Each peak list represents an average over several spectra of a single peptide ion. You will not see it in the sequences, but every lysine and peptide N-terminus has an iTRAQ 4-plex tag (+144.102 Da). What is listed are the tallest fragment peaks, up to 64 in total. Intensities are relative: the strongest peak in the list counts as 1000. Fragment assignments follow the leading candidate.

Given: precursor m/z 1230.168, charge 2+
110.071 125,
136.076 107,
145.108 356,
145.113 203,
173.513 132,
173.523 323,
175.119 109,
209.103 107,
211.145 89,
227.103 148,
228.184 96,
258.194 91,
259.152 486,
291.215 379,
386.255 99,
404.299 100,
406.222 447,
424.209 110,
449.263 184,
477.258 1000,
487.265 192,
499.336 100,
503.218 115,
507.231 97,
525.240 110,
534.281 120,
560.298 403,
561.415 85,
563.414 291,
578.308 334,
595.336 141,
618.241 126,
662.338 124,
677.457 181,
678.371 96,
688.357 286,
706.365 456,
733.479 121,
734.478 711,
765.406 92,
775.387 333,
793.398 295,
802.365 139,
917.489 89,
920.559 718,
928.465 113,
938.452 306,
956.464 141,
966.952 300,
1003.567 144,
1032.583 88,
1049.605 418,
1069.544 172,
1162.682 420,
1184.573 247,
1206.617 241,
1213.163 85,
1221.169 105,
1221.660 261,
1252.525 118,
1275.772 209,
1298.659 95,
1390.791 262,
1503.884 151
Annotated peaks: 291.215 is y1 +K, 563.414 is y2 +K, 677.457 is y3 +N, 734.478 is y4 +G, 920.559 is y5 +W, 1049.605 is y6 +E, 1162.682 is y7 +I, 1275.772 is y8 +I, 1390.791 is y9 +D, 1503.884 is y10 +I, 259.152 is b1 +N, 406.222 is b2 +F, 477.258 is b3 +A, 578.308 is b4 +T, 706.365 is b5 +Q, 793.398 is b6 +S, 956.464 is b7 +Y, 1069.544 is b8 +I, 1184.573 is b9 +D, 1032.583 is y6-17, 560.298 is b4-18, 688.357 is b5-18, 775.387 is b6-18, 938.452 is b7-18, 449.263 is a3, 678.371 is a5, 765.406 is a6, 928.465 is a7, 1221.169 is parent-18^2+, 1221.660 is parent-17^2+, 136.076 is imm(Y), 145.108 is intact tag
Plausible peptides:
* NFATQSYIDIIEWGNKK [99%]
Modifications: only the fixed ones | Formula: C105[13C]9H175N26[15N]3O31 | Theoretical neutral mass: 2458.3222 Da | Explained intensity: 70% | Cleavages seen: 16 of 16 | Order not shown by the fragments: none

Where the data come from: Sample: Plasmodium falciparum. Fragmentation mode: HCD.